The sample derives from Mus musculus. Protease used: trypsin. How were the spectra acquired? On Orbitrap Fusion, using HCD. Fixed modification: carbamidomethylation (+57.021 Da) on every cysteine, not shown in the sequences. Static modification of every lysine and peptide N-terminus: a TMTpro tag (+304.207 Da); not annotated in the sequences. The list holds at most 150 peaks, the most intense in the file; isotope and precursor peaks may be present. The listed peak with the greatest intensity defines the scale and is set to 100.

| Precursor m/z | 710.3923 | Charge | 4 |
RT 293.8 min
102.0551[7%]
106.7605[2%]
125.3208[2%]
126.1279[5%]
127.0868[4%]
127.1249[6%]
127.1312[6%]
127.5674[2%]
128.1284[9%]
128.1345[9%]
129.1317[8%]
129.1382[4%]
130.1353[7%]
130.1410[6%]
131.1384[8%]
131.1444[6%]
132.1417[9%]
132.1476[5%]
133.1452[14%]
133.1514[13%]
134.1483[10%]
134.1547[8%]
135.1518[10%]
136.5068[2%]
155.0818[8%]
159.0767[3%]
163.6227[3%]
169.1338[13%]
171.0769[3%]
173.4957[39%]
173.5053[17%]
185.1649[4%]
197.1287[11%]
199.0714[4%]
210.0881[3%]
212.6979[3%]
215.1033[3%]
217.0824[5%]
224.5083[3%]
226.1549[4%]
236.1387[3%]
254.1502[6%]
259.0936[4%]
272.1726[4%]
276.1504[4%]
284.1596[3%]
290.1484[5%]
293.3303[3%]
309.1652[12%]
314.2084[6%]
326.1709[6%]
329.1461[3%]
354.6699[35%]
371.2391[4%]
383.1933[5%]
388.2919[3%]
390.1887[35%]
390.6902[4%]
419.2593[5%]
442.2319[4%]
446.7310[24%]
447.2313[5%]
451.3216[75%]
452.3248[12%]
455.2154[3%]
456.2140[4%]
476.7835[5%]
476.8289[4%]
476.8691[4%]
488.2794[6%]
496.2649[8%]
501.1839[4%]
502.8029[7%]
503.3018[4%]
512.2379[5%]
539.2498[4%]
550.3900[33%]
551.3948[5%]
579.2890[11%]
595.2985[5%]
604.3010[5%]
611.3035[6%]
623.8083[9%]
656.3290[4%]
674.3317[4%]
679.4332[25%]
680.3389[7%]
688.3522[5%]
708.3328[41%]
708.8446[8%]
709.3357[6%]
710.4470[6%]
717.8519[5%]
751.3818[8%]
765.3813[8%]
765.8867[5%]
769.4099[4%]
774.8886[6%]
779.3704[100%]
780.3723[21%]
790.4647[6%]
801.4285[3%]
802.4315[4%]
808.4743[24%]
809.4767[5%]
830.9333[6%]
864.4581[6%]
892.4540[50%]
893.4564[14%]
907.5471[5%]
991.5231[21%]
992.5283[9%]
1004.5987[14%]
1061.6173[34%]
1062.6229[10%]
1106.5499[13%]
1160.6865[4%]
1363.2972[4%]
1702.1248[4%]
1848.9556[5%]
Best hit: GGCEAIVDTGTSLLVGPVEEVK, probability 0.99
Chemical formula: C111[13C]14H210N26[15N]4O41S
Precursor mass error: +2.1 ppm
Explained intensity: 67%
Bond coverage: 15 of 21
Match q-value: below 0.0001
Residues the ladder does not order: G1-G2, T9-L14
Annotated peaks: imm E at 102.0551 | tag reporter at 126.1279 | int(GP-CO) at 127.0868 | tag reporter at 127.1249 | tag reporter at 127.1312 | tag reporter at 128.1284 | tag reporter at 128.1345 | tag reporter at 129.1317 | tag reporter at 129.1382 | tag reporter at 130.1353 | tag reporter at 130.1410 | tag reporter at 131.1384 | tag reporter at 131.1444 | tag reporter at 132.1417 | tag reporter at 132.1476 | tag reporter at 133.1452 | tag reporter at 133.1514 | tag reporter at 134.1483 | tag reporter at 134.1547 | tag reporter at 135.1518 | int(GP) at 155.0818 | int(TG) at 159.0767 | int(PV-CO) at 169.1338 | int(PV) at 197.1287 | int(DT-H2O) at 199.0714 | int(VD) at 215.1033 | int(DT) at 217.0824 | int(VGP) at 254.1502 | int(EE) at 259.0936 | int(SLL) at 314.2084 | int(PVE) at 326.1709 | int(GPVE) at 383.1933 | b2 at 419.2593 | y1 at 451.3216 | y1 isotope at 452.3248 | int(PVEE) at 455.2154 | y6 2+ at 502.8029 | y6 2+ isotope at 503.3018 | y2 at 550.3900 | y2 isotope at 551.3948 | b3 at 579.2890 | y3 at 679.4332 | a4 at 680.3389 | b4 at 708.3328 | b4 isotope at 709.3357 | b5 at 779.3704 | b5 isotope at 780.3723 | y4-H2O at 790.4647 | y4 at 808.4743 | y4 isotope at 809.4767 | a6 at 864.4581 | b6 at 892.4540 | b6 isotope at 893.4564 | y5 at 907.5471 | b7 at 991.5231 | b7 isotope at 992.5283 | y6 at 1004.5987 | y7 at 1061.6173 | y7 isotope at 1062.6229 | b8 at 1106.5499 | y8 at 1160.6865